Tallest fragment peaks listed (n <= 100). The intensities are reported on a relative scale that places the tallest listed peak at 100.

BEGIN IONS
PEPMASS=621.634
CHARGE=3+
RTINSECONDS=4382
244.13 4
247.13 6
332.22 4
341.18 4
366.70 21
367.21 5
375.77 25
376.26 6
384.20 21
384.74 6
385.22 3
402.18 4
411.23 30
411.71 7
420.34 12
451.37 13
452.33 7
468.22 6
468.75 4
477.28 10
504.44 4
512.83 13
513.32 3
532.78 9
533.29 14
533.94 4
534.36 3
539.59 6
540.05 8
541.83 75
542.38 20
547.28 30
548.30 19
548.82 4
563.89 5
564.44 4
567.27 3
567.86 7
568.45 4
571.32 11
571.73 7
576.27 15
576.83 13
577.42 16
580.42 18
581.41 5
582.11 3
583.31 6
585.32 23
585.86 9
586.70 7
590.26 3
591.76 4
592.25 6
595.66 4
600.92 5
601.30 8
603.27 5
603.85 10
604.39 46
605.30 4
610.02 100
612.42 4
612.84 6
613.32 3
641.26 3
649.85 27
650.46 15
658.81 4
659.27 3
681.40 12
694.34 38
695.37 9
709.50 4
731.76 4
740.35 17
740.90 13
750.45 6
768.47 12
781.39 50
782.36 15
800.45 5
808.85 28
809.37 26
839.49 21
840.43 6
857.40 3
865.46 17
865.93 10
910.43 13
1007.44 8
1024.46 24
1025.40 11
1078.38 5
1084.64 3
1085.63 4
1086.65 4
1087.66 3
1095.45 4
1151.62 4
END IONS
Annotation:
y2+ +ID: 247.13
y3+ +H: 384.20
y4+ +Y: 547.28
y5+ +F: 694.34
y6+ +S: 781.39
y7+ +E: 910.43
y8+ +N: 1024.46
y8++: 512.83
y9+ +A: 1095.45
y10++ +S: 591.76
b2+ +(tmtpro)-FQ: 580.42
b3+ +T: 681.40
b4+ +S: 768.47
b5+ +A: 839.49
b6++ +N: 477.28
b7++ +E: 541.83
b8++ +S: 585.32
b9++ +F: 658.81
b10++ +Y: 740.35
b11++ +H: 808.85
b12++ +I: 865.46
y8-NH3+: 1007.44
b4-H2O+: 750.45
b7-H2O++: 532.78
b8-H2O+: 1151.62
b8-H2O++: 576.27
b9-H2O++: 649.85
b2+ iso1: 581.41
y5+ iso1: 695.37
y6+ iso1: 782.36
b5+ iso1: 840.43
y8+ iso1: 1025.40
Likeliest peptide: (tmtpro)-FQTSANESFYHID
Certainty: 99%
Modifications: a TMTpro tag on the N-terminus; Monoisotopic mass: 1861.8807 Da; Intensity explained: 46%; Backbone bonds with an ion: 11 of 12; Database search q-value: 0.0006; Source protein: Glutamine synthetase (KY5_2186, A0A291Q6Z0); Position in protein: 141-153; Protein's organism: Streptomyces formicae; Measured neutral mass: 1861.880 Da; Termini: one end was not made by the enzyme; Order taken from the database: F1-Q2

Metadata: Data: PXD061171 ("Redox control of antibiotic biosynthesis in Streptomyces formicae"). The material is from Streptomyces formicae. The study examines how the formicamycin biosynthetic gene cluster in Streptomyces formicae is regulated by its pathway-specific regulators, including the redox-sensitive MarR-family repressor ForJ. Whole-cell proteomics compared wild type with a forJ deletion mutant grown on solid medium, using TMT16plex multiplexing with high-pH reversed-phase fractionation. The digesting enzyme was trypsin. Data were collected with CID fragmentation on Orbitrap Eclipse. Fragment tolerance: 0.5 m/z.